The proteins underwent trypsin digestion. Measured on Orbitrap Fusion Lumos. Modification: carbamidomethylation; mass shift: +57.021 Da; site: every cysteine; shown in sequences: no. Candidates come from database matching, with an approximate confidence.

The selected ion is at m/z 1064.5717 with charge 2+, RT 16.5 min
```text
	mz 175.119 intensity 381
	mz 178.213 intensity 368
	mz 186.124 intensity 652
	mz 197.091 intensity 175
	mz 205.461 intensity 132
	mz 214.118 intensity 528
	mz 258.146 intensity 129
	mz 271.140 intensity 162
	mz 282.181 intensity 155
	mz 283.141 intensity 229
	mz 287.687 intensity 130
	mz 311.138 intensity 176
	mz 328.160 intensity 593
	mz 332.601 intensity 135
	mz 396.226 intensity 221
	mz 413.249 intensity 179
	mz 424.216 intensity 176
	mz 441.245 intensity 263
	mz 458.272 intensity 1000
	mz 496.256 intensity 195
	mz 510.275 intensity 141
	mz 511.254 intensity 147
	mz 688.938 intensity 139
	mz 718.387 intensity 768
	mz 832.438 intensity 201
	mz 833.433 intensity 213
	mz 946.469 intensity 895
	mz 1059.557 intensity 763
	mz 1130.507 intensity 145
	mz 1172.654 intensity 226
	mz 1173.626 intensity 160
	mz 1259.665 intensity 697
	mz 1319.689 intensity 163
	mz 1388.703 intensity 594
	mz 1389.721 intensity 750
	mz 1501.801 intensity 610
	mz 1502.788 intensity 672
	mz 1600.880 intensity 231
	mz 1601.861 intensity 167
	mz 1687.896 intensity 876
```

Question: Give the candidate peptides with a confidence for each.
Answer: NVGGISVIESLLNNPYPSVR
Est. probability: 99%

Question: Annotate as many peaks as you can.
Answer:
175.119,y1
458.272,y4
718.387,y6
832.438,y7
946.469,y8
1059.557,y9
1172.654,y10
1259.665,y11
1388.703,y12
1501.801,y13
1600.880,y14
1687.896,y15
214.118,b2
271.140,b3
328.160,b4
441.245,b5
197.091,b2-NH3
311.138,b4-NH3
424.216,b5-NH3
511.254,b6-NH3
186.124,a2
413.249,a5
258.146,int GIS

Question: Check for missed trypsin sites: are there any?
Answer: There are none.

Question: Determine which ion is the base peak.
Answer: Assignment for m/z 458.272: y4, i.e. the last 4 residues (PSVR), charge 1+.